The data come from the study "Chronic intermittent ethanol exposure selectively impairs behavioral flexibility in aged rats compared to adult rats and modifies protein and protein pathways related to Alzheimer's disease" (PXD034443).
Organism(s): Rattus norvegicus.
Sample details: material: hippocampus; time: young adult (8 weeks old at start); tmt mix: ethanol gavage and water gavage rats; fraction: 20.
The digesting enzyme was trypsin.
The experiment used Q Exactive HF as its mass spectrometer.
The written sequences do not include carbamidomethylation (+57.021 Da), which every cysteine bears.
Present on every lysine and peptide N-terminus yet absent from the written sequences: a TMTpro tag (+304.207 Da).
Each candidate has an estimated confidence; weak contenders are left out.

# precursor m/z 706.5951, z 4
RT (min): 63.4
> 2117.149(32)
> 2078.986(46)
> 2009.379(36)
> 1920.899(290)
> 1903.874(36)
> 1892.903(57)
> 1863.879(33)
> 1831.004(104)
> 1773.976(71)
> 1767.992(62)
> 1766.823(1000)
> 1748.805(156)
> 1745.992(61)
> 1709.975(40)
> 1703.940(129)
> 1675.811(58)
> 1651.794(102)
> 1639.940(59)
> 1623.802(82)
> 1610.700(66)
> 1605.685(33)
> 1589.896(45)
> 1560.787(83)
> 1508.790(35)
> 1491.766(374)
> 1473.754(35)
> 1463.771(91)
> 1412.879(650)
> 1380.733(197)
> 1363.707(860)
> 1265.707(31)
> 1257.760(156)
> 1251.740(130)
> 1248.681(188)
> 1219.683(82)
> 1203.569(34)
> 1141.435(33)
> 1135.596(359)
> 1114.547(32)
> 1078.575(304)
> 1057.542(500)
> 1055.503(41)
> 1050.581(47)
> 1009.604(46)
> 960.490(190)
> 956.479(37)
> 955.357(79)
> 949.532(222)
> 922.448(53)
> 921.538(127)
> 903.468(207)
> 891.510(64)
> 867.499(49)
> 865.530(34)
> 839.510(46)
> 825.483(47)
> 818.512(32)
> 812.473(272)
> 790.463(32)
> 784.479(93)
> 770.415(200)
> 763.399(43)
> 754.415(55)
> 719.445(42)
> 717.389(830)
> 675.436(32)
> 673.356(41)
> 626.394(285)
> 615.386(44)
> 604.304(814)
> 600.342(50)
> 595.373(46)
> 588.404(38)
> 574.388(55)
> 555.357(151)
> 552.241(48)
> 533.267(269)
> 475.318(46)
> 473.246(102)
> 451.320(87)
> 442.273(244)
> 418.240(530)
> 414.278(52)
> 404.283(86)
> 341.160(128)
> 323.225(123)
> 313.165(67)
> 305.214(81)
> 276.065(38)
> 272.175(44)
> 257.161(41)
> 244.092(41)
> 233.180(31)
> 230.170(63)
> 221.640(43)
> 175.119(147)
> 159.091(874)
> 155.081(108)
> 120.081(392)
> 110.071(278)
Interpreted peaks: 110.071 H immonium; 155.081 int(PG); 159.091 W immonium; 175.119 y1; 221.640 b1^2; 244.092 int(DQ); 257.161 y2-NH3; 276.065 int(CD); 305.214 intact tag; 341.160 int(PGW); 414.278 a1; 418.240 y4; 442.273 b1; 533.267 y5; 555.357 b2; 604.304 y6; 626.394 b3; 673.356 b9-H2O^2; 717.389 y7; 784.479 a4; 812.473 b4; 903.468 y8; 921.538 a5; 949.532 b5; 960.490 y9; 1050.581 a6; 1057.542 y10; 1078.575 b6; 1135.596 b7; 1203.569 b18^2; 1248.681 b8; 1363.707 b9; 1463.771 a10; 1473.754 b10-H2O; 1491.766 b10; 1623.802 a11; 1651.794 b11; 1748.805 b12-H2O; 1766.823 b12; 1863.879 b13; 1892.903 a14; 1903.874 b14-NH3; 1920.899 b14
Assignment: HLAWHEGLDQCDPGWLADGSVR
Confidence: 99%
Molecular formula: C118[13C]7H184N34[15N]2O37S | Calculated monoisotopic mass: 2822.3519 Da | Explained intensity: 70% | Backbone bonds with an ion: 19 of 21 | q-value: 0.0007 | Cleavage: one end was not made by the enzyme